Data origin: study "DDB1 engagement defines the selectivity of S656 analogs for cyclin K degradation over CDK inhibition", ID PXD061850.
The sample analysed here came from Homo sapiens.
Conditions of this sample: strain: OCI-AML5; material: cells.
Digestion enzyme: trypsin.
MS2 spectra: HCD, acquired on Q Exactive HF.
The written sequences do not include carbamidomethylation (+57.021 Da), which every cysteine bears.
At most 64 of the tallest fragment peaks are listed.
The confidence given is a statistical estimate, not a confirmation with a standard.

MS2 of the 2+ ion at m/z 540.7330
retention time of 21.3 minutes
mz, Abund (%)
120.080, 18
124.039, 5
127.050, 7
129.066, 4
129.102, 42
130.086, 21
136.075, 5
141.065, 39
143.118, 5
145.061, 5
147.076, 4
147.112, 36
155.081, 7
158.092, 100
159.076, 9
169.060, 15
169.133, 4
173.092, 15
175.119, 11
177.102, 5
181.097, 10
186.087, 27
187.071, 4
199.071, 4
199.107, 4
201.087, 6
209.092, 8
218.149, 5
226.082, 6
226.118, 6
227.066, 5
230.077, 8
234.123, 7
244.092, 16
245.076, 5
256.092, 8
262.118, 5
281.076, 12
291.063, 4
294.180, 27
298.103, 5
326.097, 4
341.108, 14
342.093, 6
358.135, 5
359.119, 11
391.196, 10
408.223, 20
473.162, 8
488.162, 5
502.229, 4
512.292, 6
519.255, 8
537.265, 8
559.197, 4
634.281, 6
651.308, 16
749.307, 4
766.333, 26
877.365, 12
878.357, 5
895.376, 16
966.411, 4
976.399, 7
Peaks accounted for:
- immonium F, 120.080
- y1-H2O, 129.102
- y1-NH3, 130.086
- y1, 147.112
- a2, 158.092
- b2-NH3, 169.060
- int(AE-CO), 173.092
- b2, 186.087
- int(AE), 201.087
- int(NE-H2O), 226.082
- int(ED-H2O), 227.066
- int(DN), 230.077
- int(NF-CO), 234.123
- int(NE), 244.092
- int(ED), 245.076
- int(NF), 262.118
- y2, 294.180
- b3-NH3, 298.103
- int(EDN-H2O), 341.108
- int(NEN), 358.135
- int(EDN), 359.119
- y3-NH3, 391.196
- y3, 408.223
- int(DNEN), 473.162
- int(EDNE), 488.162
- y4-H2O, 519.255
- y4, 537.265
- y5-NH3, 634.281
- y5, 651.308
- y6-NH3, 749.307
- y6, 766.333
- y7-H2O, 877.365
- y7-NH3, 878.357
- y7, 895.376
- y8, 966.411
Call: NAEDNENFK (confident)
Share of listed intensity explained: 72%; Source protein: CXXC motif containing zinc binding protein (CZIB, Q9NWV4); Location: 87-95; Measured neutral mass: 1079.451 Da; Specificity: one end was not made by the enzyme; Residues the ladder does not order: none